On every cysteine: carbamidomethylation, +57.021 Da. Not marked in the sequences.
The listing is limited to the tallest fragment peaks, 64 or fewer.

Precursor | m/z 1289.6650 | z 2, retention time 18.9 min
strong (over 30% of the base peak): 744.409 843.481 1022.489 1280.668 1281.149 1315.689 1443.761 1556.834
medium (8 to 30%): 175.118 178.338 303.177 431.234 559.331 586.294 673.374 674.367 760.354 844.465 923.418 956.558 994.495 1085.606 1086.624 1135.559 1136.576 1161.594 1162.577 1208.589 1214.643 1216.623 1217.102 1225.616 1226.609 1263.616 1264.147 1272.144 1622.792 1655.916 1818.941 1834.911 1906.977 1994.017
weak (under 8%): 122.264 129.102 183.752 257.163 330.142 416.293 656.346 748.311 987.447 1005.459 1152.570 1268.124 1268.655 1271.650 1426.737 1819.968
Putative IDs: {"KQGGSQSSYVLQTEELVANKQQR": "firm, 99%"}
Elemental formula: C108H180N34O39
Calculated monoisotopic mass: 2577.3147 Da
Cleavages seen: 18 of 22
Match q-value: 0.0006
Organism: Homo sapiens
Measured neutral mass: 2577.315 Da
Residues the ladder does not order: G3-Q6
Matched peaks:
1281.149  precursor-17^2+
744.409  y6
1556.834  y13
1443.761  y12
1315.689  y11
1022.489  b10
843.481  y7
1280.668  precursor-18^2+
559.331  y4
673.374  y5
956.558  y8
1161.594  y21^2+
1085.606  y9
1135.559  b11
1263.616  b12
431.234  y3
1655.916  y14
1214.643  y10
923.418  b9
175.118  y1
1834.911  b17
303.177  y2
1217.102  y22-17^2+
1818.941  y15
1225.616  y22^2+
994.495  a10
760.354  b8
586.294  b6
1216.623  y22-18^2+
1622.792  b15
1152.570  y21-18^2+
1426.737  y12-17
1005.459  b10-17
330.142  int QGGS
656.346  y5-17
257.163  b2

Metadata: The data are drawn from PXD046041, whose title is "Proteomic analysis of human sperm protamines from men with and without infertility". This one is from Homo sapiens. Sample details: material: sperm; extract: acid-extracted protamines, gel bands of protamine 1 and 2. Protease: trypsin. Instrument of acquisition: Orbitrap Fusion Lumos.